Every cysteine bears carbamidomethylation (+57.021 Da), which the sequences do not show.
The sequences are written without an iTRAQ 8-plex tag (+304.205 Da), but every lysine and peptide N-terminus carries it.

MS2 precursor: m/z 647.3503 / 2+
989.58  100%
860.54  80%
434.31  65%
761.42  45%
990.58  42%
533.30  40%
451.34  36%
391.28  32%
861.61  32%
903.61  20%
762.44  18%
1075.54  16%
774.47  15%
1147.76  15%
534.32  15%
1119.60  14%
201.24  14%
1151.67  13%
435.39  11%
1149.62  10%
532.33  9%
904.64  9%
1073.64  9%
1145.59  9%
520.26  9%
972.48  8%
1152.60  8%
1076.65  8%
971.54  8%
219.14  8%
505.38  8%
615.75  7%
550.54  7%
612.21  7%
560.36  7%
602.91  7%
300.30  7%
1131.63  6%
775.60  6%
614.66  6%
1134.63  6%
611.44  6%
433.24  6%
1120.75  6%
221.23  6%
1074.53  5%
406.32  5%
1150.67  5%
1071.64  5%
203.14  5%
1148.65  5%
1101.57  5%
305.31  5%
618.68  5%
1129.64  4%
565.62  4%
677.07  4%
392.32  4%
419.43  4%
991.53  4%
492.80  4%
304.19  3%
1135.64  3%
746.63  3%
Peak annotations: 304.19 is y2, 391.28 is y3, 520.26 is y4, 761.42 is y6, 860.54 is y7, 434.31 is b1, 533.30 is b2, 774.47 is b4, 903.61 is b5, 1119.60 is b7, 972.48 is b6-H2O, 1101.57 is b7-H2O, 406.32 is a1, 505.38 is a2, 392.32 is y3 isotope, 435.39 is b1 isotope, 534.32 is b2 isotope, 762.44 is y6 isotope, 775.60 is b4 isotope, 861.61 is y7 isotope, 904.64 is b5 isotope, 1120.75 is b7 isotope
Proposed sequence: EVLQESER
Estimated confidence: 98%
Other candidates: none in contention
Modifications: only the fixed ones | Calculated monoisotopic mass: 1292.6879 Da | Precursor error: -1.4 ppm | Bond coverage: 6 of 7 | Residues whose order the peaks leave open: L3-Q4

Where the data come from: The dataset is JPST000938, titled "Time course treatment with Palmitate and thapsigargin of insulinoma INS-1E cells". The sample was taken from Rattus rattus. Experimental condition: material: INS-1E insulinoma cells; strain: INS-1E. Proteolysis: trypsin. Fragmentation: CID; instrument: LTQ Orbitrap Velos. Fragment masses are of low resolution, good to about 0.5 m/z.